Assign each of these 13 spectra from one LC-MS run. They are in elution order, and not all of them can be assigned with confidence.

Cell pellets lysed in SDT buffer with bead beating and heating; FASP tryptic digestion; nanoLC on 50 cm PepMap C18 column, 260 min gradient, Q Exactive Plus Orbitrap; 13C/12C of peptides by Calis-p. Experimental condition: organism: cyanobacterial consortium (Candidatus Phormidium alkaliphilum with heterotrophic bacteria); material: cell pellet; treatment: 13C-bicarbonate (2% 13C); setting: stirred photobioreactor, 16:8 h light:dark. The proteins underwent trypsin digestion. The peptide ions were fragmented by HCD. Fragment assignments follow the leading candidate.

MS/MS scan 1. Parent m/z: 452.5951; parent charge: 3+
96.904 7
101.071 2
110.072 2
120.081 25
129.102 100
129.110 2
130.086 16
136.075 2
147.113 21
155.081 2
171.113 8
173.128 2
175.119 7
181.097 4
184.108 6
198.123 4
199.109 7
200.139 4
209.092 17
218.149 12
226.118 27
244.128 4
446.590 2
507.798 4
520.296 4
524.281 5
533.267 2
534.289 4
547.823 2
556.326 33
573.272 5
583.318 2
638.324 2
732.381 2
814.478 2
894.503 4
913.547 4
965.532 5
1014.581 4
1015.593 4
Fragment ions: y1 = 147.113, y2 = 218.149, y7 = 814.478, y8 = 913.547, y9 = 1014.581, y9^2 = 507.798, y10^2 = 556.326, b2 = 244.128, y1-H2O = 129.102, y1-NH3 = 130.086, y2-H2O = 200.139, b2-H2O = 226.118, prec-NH3^3 = 446.590, int(PTVER) = 583.318, y9+i = 1015.593
Leading candidate: DKPTVERPTIAK selected as M+1 [99%]
Residues whose order the peaks leave open: D1-K2, E6-I10

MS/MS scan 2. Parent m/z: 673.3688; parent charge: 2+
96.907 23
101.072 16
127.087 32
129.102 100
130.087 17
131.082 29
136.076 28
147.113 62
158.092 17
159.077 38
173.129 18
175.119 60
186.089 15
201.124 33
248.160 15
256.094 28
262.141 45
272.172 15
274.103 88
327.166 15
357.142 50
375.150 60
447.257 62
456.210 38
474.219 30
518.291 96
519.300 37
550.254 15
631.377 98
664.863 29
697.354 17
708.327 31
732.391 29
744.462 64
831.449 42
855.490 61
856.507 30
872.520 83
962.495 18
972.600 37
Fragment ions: no assignments
Leading candidate: not identified

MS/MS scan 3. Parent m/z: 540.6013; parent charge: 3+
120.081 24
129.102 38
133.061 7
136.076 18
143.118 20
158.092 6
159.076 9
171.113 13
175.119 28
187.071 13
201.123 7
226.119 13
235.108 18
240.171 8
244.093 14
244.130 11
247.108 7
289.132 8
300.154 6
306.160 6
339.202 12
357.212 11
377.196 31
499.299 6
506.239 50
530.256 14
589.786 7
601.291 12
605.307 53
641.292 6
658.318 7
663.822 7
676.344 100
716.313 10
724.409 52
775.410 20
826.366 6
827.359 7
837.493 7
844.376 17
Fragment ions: y1 = 175.119, y2 = 306.160, y3 = 377.196, y4 = 506.239, y5 = 605.307, y6 = 676.344, y7 = 775.410, b2 = 187.071, b5 = 530.256, b6 = 601.291, b7 = 716.313, b8 = 844.376, y1-NH3 = 158.092, y2-NH3 = 289.132, b8-H2O = 826.366, b8-NH3 = 827.359, a2 = 159.076, int(VA-CO) = 143.118, int(VA) = 171.113, int(DQ) = 244.093, int(AVE) = 300.154
Leading candidate: GEKNTADQVAVEAMR selected as M+1 [99%]
Residues whose order the peaks leave open: G1-E2, K3-T5

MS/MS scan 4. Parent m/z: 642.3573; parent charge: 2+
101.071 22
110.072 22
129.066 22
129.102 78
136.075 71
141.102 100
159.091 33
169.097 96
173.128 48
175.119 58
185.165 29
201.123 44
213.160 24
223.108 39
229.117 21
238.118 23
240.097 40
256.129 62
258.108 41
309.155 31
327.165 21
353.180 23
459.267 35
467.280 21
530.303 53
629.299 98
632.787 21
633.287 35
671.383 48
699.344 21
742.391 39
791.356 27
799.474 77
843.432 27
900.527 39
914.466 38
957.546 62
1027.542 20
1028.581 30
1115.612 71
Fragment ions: y1 = 175.119, y5 = 459.267, y6 = 530.303, y9 = 799.474, y10 = 900.527, y11 = 957.546, y12 = 1028.581, y13 = 1115.612, b2 = 169.097, b3 = 256.129, b4 = 327.165, b3-H2O = 238.118, b4-H2O = 309.155, a2 = 141.102, int(AG-CO) = 101.071, int(AG) = 129.066, int(VI-CO) = 185.165, int(VI) = 213.160
Leading candidate: PASAGTGVIAGGAVR [99%]
Residues whose order the peaks leave open: P1-A2, G7-I9, G11-V14

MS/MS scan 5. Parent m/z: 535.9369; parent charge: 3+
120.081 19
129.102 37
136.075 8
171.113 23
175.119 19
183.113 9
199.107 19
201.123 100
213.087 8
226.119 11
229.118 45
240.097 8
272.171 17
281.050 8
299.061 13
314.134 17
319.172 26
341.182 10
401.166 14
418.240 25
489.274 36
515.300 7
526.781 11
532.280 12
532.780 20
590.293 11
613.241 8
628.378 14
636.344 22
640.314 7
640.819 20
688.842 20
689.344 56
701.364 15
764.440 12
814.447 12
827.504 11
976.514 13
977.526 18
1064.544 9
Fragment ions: y1 = 175.119, y3 = 319.172, y4 = 418.240, y5 = 489.274, y6 = 636.344, y7 = 764.440, y9 = 976.514, y10^2 = 532.280, y12^2 = 640.314, y13^2 = 688.842, b2 = 229.118, a2 = 201.123, int(AV) = 171.113, int(PT) = 199.107, int(PD) = 213.087, int(PTD) = 314.134, int(PDK) = 341.182, int(PTDS) = 401.166, int(PTDSPD) = 613.241, imm(F) = 120.081, y10^2+i = 532.780, y12^2+i = 640.819, y13^2+i = 689.344, y9+i = 977.526
Leading candidate: VEPTDSPDKFAVSGR selected as M+1 [99%]
Residues whose order the peaks leave open: V1-E2, T4-D5, P7-D8, S13-G14

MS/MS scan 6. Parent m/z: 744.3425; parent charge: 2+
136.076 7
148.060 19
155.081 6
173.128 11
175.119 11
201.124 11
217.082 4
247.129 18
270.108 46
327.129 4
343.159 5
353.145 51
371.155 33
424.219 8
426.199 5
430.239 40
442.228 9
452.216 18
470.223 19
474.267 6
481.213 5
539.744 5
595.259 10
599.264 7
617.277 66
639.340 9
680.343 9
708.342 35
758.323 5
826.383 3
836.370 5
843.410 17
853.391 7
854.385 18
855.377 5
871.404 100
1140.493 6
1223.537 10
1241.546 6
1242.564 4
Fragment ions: y1 = 148.060, y2 = 247.129, y6 = 617.277, b5 = 481.213, b6 = 595.259, b7 = 708.342, b8 = 871.404, b11 = 1140.493, b12 = 1241.546, y6-H2O = 599.264, b4-NH3 = 327.129, b8-H2O = 853.391, b8-NH3 = 854.385, b12-H2O = 1223.537, a7 = 680.343, a8 = 843.410, int(PG) = 155.081, int(TV-CO) = 173.128, int(TV) = 201.124, int(DT) = 217.082, int(PGD) = 270.108, int(PGDT) = 371.155, int(PGDTV) = 470.223, imm(Y) = 136.076
Leading candidate: GAQSHNLYPGDTVE [99%]
Cleavage: one end was not made by the enzyme | Residues whose order the peaks leave open: G1-H5, P9-D11

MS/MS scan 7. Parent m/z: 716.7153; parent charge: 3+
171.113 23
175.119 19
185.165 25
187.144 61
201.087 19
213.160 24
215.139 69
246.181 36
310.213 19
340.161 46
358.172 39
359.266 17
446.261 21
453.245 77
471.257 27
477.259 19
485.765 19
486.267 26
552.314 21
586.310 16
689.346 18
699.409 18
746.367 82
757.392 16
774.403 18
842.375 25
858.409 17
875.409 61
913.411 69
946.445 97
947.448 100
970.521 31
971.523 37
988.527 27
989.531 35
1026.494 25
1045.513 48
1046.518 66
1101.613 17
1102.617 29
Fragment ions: y2 = 246.181, y4 = 446.261, y6 = 689.346, y7 = 746.367, y8 = 875.409, y9 = 946.445, y10 = 1045.513, b2 = 215.139, b9 = 988.527, b10 = 1101.613, b3-H2O = 310.213, b9-H2O = 970.521, b9-H2O^2 = 485.765, a2 = 187.144, int(VA) = 171.113, int(IV-CO) = 185.165, int(AE) = 201.087, int(IV) = 213.160, int(KDN) = 358.172, b9-H2O^2+i = 486.267, y9+i = 947.448, b9-H2O+i = 971.523, b9+i = 989.531, y10+i = 1046.518, b10+i = 1102.617
Leading candidate: ITITKDNTTIVAEGNEAEVK selected as M+2 [90%]
Residues whose order the peaks leave open: I1-T2, I3-T9, N15-E16, A17-E18, V19-K20

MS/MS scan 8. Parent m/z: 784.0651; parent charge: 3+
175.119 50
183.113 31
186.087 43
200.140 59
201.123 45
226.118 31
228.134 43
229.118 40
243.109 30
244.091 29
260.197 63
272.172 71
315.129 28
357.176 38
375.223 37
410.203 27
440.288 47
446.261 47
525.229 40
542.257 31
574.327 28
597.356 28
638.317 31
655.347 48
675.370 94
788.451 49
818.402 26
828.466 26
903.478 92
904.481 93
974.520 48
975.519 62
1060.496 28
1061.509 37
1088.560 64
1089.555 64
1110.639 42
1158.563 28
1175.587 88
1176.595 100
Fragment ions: y2 = 260.197, y3 = 375.223, y4 = 446.261, y5 = 574.327, y6 = 675.370, y7 = 788.451, y8 = 903.478, y9 = 974.520, y10 = 1088.560, y11 = 1175.587, b2 = 229.118, b3 = 357.176, b5 = 542.257, b6 = 655.347, b7 = 818.402, b10 = 1060.496, y11-NH3 = 1158.563, b4-H2O = 410.203, b5-NH3 = 525.229, b6-NH3 = 638.317, a2 = 201.123, int(AN) = 186.087, int(NL-CO) = 200.140, int(NL) = 228.134, int(GAN) = 243.109, int(DQ) = 244.091, int(DQA) = 315.129, y8+i = 904.481, y9+i = 975.519, y10+i = 1089.555, y11+i = 1176.595
Leading candidate: LDQANLYGANLSNADLTQADLK selected as M+2 [99%]
Residues whose order the peaks leave open: L1-D2, A4-N5, G8-N10, L21-K22

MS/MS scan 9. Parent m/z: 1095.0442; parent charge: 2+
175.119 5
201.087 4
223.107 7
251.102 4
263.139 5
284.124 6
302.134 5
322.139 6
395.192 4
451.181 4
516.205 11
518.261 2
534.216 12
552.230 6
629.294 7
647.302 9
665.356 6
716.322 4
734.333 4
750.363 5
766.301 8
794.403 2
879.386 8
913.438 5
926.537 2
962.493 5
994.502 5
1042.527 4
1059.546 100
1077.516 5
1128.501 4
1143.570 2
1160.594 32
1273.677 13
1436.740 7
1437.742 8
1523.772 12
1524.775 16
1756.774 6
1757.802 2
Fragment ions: y6 = 665.356, y7 = 794.403, y9 = 962.493, y10 = 1059.546, y11 = 1160.594, y12 = 1273.677, y13 = 1436.740, y14 = 1523.772, b2 = 251.102, b3 = 322.139, b4 = 451.181, b5 = 552.230, y10-NH3 = 1042.527, y11-NH3 = 1143.570, b5-H2O = 534.216, b6-H2O = 647.302, b7-H2O = 734.333, a2 = 223.107, int(AE) = 201.087, int(AET-H2O) = 284.124, int(AET) = 302.134, int(PPAE) = 395.192, y13+i = 1437.742, y14+i = 1524.775
Leading candidate: SYAETISYLTPPAENAGLYK selected as M+1 [99%]
Residues whose order the peaks leave open: S1-Y2, P12-A13, N15-K20

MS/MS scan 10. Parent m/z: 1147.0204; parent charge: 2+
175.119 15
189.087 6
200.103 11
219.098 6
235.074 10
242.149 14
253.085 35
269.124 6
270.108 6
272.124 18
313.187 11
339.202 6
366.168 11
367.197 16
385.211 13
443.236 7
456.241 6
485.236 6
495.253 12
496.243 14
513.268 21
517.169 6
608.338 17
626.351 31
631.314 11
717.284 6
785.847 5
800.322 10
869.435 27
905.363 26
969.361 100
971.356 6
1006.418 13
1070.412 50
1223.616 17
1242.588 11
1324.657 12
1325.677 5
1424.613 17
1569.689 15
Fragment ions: y2 = 253.085, y3 = 366.168, y9 = 969.361, y10 = 1070.412, y14 = 1424.613, b3 = 272.124, b4 = 385.211, b5 = 513.268, b6 = 626.351, b9 = 869.435, b13 = 1223.616, b14 = 1324.657, y2-CH4SO = 189.087, y2-H2O = 235.074, y9-CH4SO = 905.363, y10-CH4SO = 1006.418, b4-H2O = 367.197, b5-H2O = 495.253, b5-NH3 = 496.243, b6-H2O = 608.338, int(LQ) = 242.149, int(GDP) = 270.108, int(ALQ) = 313.187, int(PGDC(cam)S) = 517.169
Leading candidate: EAALQIAGDPSGITPGDC(cam)SSLM(ox)S [90%]
Cleavage: one end was not made by the enzyme | Residues whose order the peaks leave open: E1-A3, A7-D9, P10-I13, P15-S20, M22-S23

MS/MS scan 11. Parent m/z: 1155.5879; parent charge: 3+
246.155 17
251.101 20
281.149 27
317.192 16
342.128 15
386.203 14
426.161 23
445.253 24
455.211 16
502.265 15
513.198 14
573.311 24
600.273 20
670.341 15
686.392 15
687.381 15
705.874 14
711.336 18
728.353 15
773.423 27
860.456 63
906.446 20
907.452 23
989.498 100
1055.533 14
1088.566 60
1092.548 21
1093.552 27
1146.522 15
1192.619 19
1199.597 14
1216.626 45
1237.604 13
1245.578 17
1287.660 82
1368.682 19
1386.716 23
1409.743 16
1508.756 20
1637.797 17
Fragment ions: y2 = 246.155, y3 = 317.192, y4 = 445.253, y5 = 573.311, y6 = 686.392, y7 = 773.423, y8 = 860.456, y9 = 989.498, y10 = 1088.566, y11 = 1216.626, y12 = 1287.660, y13 = 1386.716, b4 = 386.203, b8 = 728.353, b23^2 = 1237.604, y11-NH3 = 1199.597, y30-H2O^2 = 1637.797, b8-NH3 = 711.336, int(EPD) = 342.128, int(PDEL) = 455.211, int(KPFE) = 502.265
Leading candidate: GLNTGADVYMVKPFEPDELVAQVESSLQQAAR selected as M+2 [90%]
Residues whose order the peaks leave open: G1-T4, G5-V8, Y9-L19, A31-R32

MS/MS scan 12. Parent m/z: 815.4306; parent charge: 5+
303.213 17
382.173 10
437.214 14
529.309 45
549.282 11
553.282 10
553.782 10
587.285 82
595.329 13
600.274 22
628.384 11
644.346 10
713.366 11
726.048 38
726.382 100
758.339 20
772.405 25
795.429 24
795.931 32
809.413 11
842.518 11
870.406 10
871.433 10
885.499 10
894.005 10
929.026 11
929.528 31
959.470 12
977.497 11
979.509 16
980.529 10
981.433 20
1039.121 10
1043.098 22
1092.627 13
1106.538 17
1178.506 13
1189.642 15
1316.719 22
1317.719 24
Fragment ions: y2 = 303.213, y4 = 529.309, y5 = 628.384, y7 = 842.518, y11 = 1316.719, y16^2 = 929.026, b9-NH3 = 977.497, b10-NH3 = 1106.538, b10-H2O^2 = 553.282, b10-NH3^2 = 553.782, y16^2+i = 929.528, y11+i = 1317.719
Leading candidate: QTVSTHLNLEMAATEEM(ox)VTLALDLKPDYVTLVPEKR selected as M+1 [35%]; or QTVSTHLNLEM(ox)AATEEMVTLALDLKPDYVTLVPEKR selected as M+1 [25%]
Positional isomers that this scan does not fully resolve.

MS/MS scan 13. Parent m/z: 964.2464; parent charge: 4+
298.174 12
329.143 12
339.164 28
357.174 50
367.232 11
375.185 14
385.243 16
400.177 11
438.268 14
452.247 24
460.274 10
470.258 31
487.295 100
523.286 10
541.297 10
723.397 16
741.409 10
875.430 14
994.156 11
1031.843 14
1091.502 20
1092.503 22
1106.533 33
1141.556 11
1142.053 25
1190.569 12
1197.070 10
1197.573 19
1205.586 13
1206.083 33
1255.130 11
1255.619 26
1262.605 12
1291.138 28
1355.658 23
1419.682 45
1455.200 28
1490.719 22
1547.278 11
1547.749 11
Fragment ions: y4 = 487.295, y7 = 875.430, y9 = 1091.502, y10 = 1190.569, y20^2 = 1141.556, y21^2 = 1206.083, y22^2 = 1255.619, y23^2 = 1291.138, y24^2 = 1355.658, y26^2 = 1419.682, y27^2 = 1455.200, y28^2 = 1490.719, y28^3 = 994.156, y29^2 = 1547.278, y29^3 = 1031.843, b4 = 375.185, y21-H2O^2 = 1197.070, y21-NH3^2 = 1197.573, b4-H2O = 357.174, b5-H2O = 470.258, b6-H2O = 541.297, b8-H2O = 741.409, int(AGAE) = 329.143, int(IATV) = 385.243, y9+i = 1092.503, y20^2+i = 1142.053
Leading candidate: ATTTIATVLAAGAEAVQ(deam)AFSDIDKLMAVSESWDPSKR selected as M+2 [55%]; or ATTTIATVLAAGAEAVQAFSDIDKLMAVSESWDPSKR selected as M+3 [30%]
Either deamidation, or the instrument picked a heavier isotope.